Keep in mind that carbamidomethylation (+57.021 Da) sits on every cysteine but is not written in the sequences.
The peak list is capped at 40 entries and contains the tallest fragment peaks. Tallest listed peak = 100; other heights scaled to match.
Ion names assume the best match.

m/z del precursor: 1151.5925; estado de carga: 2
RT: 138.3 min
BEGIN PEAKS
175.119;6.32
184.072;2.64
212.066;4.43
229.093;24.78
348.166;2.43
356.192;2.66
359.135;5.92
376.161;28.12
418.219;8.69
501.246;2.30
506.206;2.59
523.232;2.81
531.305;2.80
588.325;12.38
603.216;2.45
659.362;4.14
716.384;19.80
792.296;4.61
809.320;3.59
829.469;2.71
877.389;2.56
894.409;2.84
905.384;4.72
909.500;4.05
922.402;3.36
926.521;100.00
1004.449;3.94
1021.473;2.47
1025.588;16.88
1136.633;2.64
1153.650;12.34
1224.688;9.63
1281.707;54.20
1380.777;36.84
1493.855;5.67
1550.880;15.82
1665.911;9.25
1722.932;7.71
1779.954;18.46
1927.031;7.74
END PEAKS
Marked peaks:
| m/z | ion |
|---|---|
| 175.12 | y1 +R |
| 418.22 | y3 +GW |
| 531.31 | y4 +L |
| 588.33 | y5 +G |
| 659.36 | y6 +A |
| 716.38 | y7 +G |
| 829.47 | y8 +I |
| 926.52 | y9 +P |
| 1025.59 | y10 +V |
| 1153.65 | y11 +Q |
| 1224.69 | y12 +A |
| 1281.71 | y13 +G |
| 1380.78 | y14 +V |
| 1493.86 | y15 +I |
| 1550.88 | y16 +G |
| 1665.91 | y17 +N[+0.9840] |
| 1722.93 | y18 +G |
| 1779.95 | y19 +G |
| 1927.03 | y20 +F |
| 229.09 | b2 +NN |
| 376.16 | b3 +F |
| 523.23 | b4 +F |
| 809.32 | b8 |
| 922.40 | b9 +I |
| 1021.47 | b10 +V |
| 909.50 | y9-NH3 |
| 212.07 | b2-NH3 |
| 359.14 | b3-NH3 |
| 506.21 | b4-NH3 |
| 792.30 | b8-NH3 |
| 905.38 | b9-NH3 |
| 1004.45 | b10-NH3 |
| 348.17 | a3 |
| 894.41 | a9 |
| 356.19 | internal VGAQ |
Candidates, best first:
1. NNFFGGN[+0.9840]GIVGAQVPIGAGLGWR	0.99
PTMs: deamidation on N7
Cleavages seen: 20 of 22
Precursor neutral mass: 2301.170 Da
Residues the ladder does not order: G21-W22

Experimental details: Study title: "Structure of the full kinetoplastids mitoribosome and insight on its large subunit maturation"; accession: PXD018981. Species listed for the study: Leishmania tarentolae and Trypanosoma cruzi cruzi. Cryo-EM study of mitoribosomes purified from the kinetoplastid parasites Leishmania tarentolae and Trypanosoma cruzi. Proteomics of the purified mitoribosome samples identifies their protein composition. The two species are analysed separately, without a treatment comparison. The proteins were cleaved with trypsin. What were the spectra measured on? Q Exactive.